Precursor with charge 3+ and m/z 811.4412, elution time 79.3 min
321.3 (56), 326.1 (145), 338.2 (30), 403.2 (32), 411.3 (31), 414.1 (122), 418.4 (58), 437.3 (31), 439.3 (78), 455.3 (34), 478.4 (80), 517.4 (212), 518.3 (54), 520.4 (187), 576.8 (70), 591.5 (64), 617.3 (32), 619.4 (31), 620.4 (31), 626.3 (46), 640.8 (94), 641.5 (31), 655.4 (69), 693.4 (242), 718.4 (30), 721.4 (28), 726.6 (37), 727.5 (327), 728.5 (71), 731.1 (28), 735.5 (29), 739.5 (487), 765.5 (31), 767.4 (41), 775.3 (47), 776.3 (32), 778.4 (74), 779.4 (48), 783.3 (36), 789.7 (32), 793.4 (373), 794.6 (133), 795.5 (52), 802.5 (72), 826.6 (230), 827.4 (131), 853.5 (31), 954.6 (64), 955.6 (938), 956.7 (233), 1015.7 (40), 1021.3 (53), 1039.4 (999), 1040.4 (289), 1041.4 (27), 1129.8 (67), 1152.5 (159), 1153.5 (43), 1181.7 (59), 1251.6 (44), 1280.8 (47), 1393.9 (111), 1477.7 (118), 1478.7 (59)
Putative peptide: [+304.2071]-IVPIVEPEVLPDGDHDLDR
Confidence: 0.99
Alternatives: none
Mods: a TMTpro tag on the N-terminus; Mass error: +4.0 ppm; Backbone bonds with an ion: 12 of 18; Precursor neutral mass: 2431.302 Da; Residues the ladder does not order: P3-I4, P7-E8, P11-D12, G13-D14, H15-D16, L17-D18
Peaks accounted for:
- 403.2: y3+ +LDR
- 655.4: y5+ +HD
- 827.4: y7+ +GD
- 1039.4: y9+ +PD
- 520.4: y9++
- 1152.5: y10+ +L
- 576.8: y10++
- 1251.6: y11+ +V
- 626.3: y11++
- 1477.7: y13+ +PE
- 739.5: y13++
- 853.5: y15++ +VE
- 418.4: b1+ +[+304.2071]-I
- 517.4: b2+ +V
- 727.5: b4+ +PI
- 826.6: b5+ +V
- 955.6: b6+ +E
- 1181.7: b8+ +PE
- 1280.8: b9+ +V
- 640.8: b9++
- 1393.9: b10+ +L
- 1015.7: b16++
- 1129.8: b18++ +LD
- 617.3: y11-H2O++
- 414.1: b5++ or y7++
- 728.5: b4+ iso1
- 956.7: b6+ iso1
- 1040.4: y9+ iso1
- 1153.5: y10+ iso1
- 1478.7: y13+ iso1

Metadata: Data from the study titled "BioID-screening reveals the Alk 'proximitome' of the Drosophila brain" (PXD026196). Sample origin: Drosophila melanogaster. Conditions of this sample: material: larval brain; extract: streptavidin pull-down of biotinylated proteins. The digest was prepared with trypsin. MS instrument: Orbitrap Fusion Lumos | fragmentation: CID. Expect fragment mass errors of up to 0.5 m/z.